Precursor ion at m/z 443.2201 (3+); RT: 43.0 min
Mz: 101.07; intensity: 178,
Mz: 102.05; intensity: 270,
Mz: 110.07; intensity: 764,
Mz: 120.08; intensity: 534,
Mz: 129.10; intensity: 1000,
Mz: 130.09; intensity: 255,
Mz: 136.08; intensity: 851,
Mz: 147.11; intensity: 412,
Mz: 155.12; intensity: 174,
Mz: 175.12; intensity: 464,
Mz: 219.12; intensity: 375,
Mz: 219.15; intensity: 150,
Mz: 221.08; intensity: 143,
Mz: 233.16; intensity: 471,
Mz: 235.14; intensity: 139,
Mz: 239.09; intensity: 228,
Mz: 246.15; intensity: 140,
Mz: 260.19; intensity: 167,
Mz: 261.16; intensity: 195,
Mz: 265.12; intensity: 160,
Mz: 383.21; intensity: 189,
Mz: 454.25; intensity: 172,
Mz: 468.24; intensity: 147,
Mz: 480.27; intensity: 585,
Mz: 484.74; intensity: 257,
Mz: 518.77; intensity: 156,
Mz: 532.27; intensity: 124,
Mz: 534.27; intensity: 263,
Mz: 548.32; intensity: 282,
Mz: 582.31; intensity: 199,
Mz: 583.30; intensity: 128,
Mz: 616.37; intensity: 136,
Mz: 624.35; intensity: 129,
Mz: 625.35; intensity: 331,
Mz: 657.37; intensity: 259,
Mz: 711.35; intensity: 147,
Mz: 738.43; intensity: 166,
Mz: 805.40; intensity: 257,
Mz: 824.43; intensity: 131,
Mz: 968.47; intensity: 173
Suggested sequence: M(ox)VEQLEQAHAR 0.99
Modifications: oxidation on M1; Intensity explained: 29%; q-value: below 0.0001; Order not fixed by the main ion series: M1-Q4
Identified fragments: 101.07: imm. Q, 102.05: imm. E, 110.07: imm. H, 175.12: y1, 219.12: a2, 246.15: y2, 383.21: y3, 454.25: y4, 468.24: y8-NH3^2, 532.27: y9-H2O^2, 582.31: y5, 711.35: y6, 824.43: y7

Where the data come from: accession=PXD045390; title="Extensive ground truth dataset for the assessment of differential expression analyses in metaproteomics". Protein digestion was performed with trypsin. Fragmentation was carried out by HCD, with Orbitrap Exploris 480 as the instrument.